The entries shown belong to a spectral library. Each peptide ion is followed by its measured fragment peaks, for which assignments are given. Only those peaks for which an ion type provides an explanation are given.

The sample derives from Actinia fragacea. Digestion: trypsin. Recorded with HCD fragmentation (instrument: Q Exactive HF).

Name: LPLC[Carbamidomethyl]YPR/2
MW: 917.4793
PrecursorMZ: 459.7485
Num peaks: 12
136.076 15 immonium Y
175.119 15 y1
183.150 81 a2
211.145 37 b2
255.146 11 y2-NH3
272.172 30 y2
371.175 8 internal PLC[Carbamidomethyl]
403.205 89 y6²⁺
435.236 18 y3
595.266 100 y4
708.350 90 y5
805.400 52 y6
Probability correct: 99%

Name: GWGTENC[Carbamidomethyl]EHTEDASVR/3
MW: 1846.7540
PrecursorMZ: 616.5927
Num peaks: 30
102.056 14 immonium E
110.072 19 immonium H
159.077 9 internal GT
159.092 15 immonium W
175.119 38 y1
216.114 100 a2
239.114 5 internal HT
244.109 67 b2
275.082 5 internal NC[Carbamidomethyl]
301.130 6 b3
361.220 5 y3
432.258 40 y4
448.715 5 y8-H2O²⁺
457.721 12 y8²⁺
547.284 13 y5
602.257 13 y10²⁺
650.271 12 y11-H2O²⁺
659.279 37 y11²⁺
676.327 21 y6
714.796 17 y12-H2O²⁺
715.294 18 y12-NH3²⁺
723.800 19 y12²⁺
765.815 6 y13-NH3²⁺
774.324 20 y13²⁺
777.375 41 y7
793.830 47 y14-H2O²⁺
802.835 98 y14²⁺
914.433 37 y8
1043.475 17 y9
1203.504 10 y10
Probability correct: 99%

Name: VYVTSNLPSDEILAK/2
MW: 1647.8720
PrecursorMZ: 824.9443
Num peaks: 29
129.103 5 y1-H2O
136.076 28 immonium Y
147.113 6 y1
201.124 10 y2-NH3
202.083 6 internal SN
218.150 8 y2
235.144 61 a2
263.139 88 b2
300.119 6 internal PSD
303.130 5 internal TSN
331.234 12 y3
362.208 13 b3
364.186 6 internal YVT
416.214 7 internal TSNL
429.162 16 internal PSDE
444.318 5 y4
463.256 6 b4
542.246 13 internal PSDEI
573.364 8 y5
655.330 12 internal PSDEIL
775.416 5 y7
777.417 6 b7
872.472 100 y8
985.556 16 y9
1099.598 15 y10
1186.632 23 y11
1270.651 7 y12-NH3
1287.678 36 y12
1386.751 13 y13
Probability correct: 99%

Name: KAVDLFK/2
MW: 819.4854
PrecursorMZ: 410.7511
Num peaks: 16
101.108 7 a1
120.081 46 immonium F
129.103 100 y1-H2O
130.087 33 y1-NH3
147.113 51 y1
183.113 10 b2-NH3
286.140 19 internal AVD
294.182 22 y2
328.187 9 internal VDL
397.209 11 b4-NH3
399.225 10 internal AVDL
402.237 19 precursor-NH3²⁺
407.266 11 y3
527.320 7 b5
621.363 15 y5
692.398 48 y6
Probability correct: 99%